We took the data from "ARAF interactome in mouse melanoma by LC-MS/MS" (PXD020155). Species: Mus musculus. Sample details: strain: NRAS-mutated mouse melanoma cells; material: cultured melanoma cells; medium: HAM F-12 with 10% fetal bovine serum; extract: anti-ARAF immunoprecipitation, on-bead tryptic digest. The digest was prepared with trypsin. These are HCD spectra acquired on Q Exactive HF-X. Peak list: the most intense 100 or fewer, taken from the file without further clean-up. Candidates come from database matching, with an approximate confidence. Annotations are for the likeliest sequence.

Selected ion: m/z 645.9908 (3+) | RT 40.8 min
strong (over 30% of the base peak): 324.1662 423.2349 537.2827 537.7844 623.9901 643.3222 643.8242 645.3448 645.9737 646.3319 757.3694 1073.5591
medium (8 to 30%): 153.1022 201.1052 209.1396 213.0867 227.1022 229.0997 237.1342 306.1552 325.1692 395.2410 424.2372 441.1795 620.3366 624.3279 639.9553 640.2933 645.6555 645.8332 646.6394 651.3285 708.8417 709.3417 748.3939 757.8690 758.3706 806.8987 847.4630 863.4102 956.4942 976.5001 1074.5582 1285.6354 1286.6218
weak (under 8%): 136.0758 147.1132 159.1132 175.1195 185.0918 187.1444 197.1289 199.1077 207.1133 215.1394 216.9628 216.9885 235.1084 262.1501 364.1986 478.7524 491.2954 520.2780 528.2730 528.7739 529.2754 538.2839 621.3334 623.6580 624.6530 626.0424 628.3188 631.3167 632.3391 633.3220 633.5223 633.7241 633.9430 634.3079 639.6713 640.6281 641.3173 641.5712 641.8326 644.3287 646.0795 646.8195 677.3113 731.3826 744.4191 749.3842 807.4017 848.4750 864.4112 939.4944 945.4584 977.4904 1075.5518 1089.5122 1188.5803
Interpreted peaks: y1 +K (147.1132); y4 +RTS (491.2954); y5 +E (620.3366); y7 +VQ (847.4630); y8 +E (976.5001); y9 +P (1073.5591); y9^2 (537.2827); y11 +PD (1285.6354); y11^2 (643.3222); y12^2 +M (708.8417); y13^2 +P (757.3694); y14^2 +V (806.8987); b3 +SVH (324.1662); b4 +V (423.2349); b6 +PM (651.3285); b8 +PD (863.4102); b10 +PE (1089.5122); b11 +V (1188.5803); y9-H2O^2 (528.2730); y9-NH3^2 (528.7739); b3-H2O (306.1552); b6-H2O (633.3220); a2 (159.1132); a4 (395.2410); int. PD-CO (185.0918); int. VP (197.1289); int. PE-CO (199.1077); int. PM-CO (201.1052); int. VH-CO (209.1396); int. PD (213.0867); int. PE (227.1022); int. PM (229.0997); int. VH (237.1342); int. PMPD (441.1795); b3+i (325.1692); b4+i (424.2372); y9^2+i (537.7844); y9^2+2i (538.2839); y11^2+i (643.8242); y11^2+2i (644.3287); y12^2+i (709.3417); y13^2+i (757.8690); y13^2+2i (758.3706); y14^2+i (807.4017); b8+i (864.4112); y9+i (1074.5582)
First choice: SVHVPMPDPEVQERTSK 0.99
Mods: none
Molecular formula: C82H134N24O28S
Calculated mass: 1934.9520 Da
Precursor error: -0.7 ppm
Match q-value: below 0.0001
Taxon: Mus musculus
Stretches of unproven order: S1-H3, P7-D8, R14-S16